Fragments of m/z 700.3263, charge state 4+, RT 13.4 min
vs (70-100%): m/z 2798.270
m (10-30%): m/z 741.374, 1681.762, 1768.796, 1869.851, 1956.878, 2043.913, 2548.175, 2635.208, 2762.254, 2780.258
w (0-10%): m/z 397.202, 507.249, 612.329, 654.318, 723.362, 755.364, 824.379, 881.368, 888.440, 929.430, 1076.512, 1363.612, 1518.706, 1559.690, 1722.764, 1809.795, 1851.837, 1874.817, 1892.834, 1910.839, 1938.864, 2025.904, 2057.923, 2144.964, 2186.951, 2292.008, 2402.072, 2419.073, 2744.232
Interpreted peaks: 2798.270 p, 1768.796 y(15), 1869.851 y(16), 2043.913 y(18), 1956.878 y(17), 2548.175 y(22), 2635.208 y(23), 1681.762 y(14), 741.374 y(6), 888.440 y(7), 2402.072 b(21), 612.329 y(5), 1910.839 b(17), 2144.964 y(19), 1851.837 y(16)-18, 507.249 b(4), 1892.834 b(17)-18, 755.364 b(6), 824.379 b(7)-18, 2292.008 y(20), 1518.706 y(13), 723.362 y(6)-18, 654.318 b(5), 1938.864 y(17)-18, 1076.512 y(9), 1809.795 b(16), 2025.904 y(18)-18, 2057.923 b(18), 929.430 b(8), 1722.764 b(15), 2186.951 b(19), 397.202 y(3)
Shortlist:
- YSKQFTSSTSYNRGDSTFESKSYK, 99%
Chemical formula: C122H180N32O44 | Calculated mass: 2797.2831 Da | Error: -2.5 ppm | Matched intensity: 85% | Backbone bonds with an ion: 16 of 23 | Organism: Homo sapiens | Stretches of unproven order: K3-Q4, N12-D15, S20-K21, S22-K24

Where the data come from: Sample origin: Homo sapiens. Pleural effusion cells lysed; HLA class I complexes immunoprecipitated with W6/32 on Protein A resin, eluted with 10% acetic acid, filtered through a 5 kDa cutoff; Evosep One Whisper 20 SPD, timsTOF Pro 2 DDA with iRT peptides. Recorded for this sample: material: pleural effusion cells; clinical group: epithelioid malignant pleural mesothelioma; extract: HLA class I peptides (W6/32 immunoprecipitation). Enzyme field: none; sample not digested. Acquired on Bruker Daltonics timsTOF series.